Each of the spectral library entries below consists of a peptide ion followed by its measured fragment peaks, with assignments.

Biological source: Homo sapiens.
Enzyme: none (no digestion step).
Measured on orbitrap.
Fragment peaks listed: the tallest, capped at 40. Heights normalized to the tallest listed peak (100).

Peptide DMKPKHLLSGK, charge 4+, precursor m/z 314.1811
123.081	42	?
129.103	100	y1-H2O
130.087	18	y1-NH3
133.086	60	?
147.102	39	?
147.113	18	y1
156.077	31	?
171.077	15	?
177.113	22	?
200.638	9	?
203.022	30	?
204.135	24	y2
219.081	10	a2
225.099	11	?
226.156	10	?
231.125	19	?
243.110	21	?
244.214	9	?
245.032	15	?
271.144	9	?
279.099	16	?
279.124	14	?
291.167	35	y3
296.131	14	?
296.151	12	?
296.167	10	?
296.187	14	?
297.040	12	?
297.192	71	?
345.205	10	?
399.200	14	?
400.267	9	?
404.252	11	y4
428.263	16	?
440.274	9	y8(2+)
513.353	9	?
604.339	9	?
654.395	13	y6
719.369	11	b6-H2O
940.473	59	?
Probability correct: 99%

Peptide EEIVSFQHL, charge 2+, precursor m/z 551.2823
120.081	100	imm. F
129.103	76	?
129.132	21	?
129.138	12	?
132.102	14	y1
136.076	100	?
157.134	44	?
165.055	14	?
175.119	15	?
185.129	11	?
195.077	13	?
197.129	11	?
201.124	17	?
213.088	15	?
215.140	15	?
217.083	12	?
231.098	34	a2
241.083	19	b2-H2O
243.135	13	?
251.151	22	y2-H2O
259.093	32	b2
259.263	37	?
269.162	48	y2
317.177	20	?
331.166	18	?
363.168	23	internal SFQ
375.135	14	?
380.193	17	y3-NH3
398.170	13	?
494.237	16	?
631.321	33	y5
664.365	13	?
709.354	17	?
730.389	19	y6
752.328	14	?
823.309	32	?
841.337	31	?
867.480	12	?
908.418	25	?
954.422	40	?
Probability correct: 99%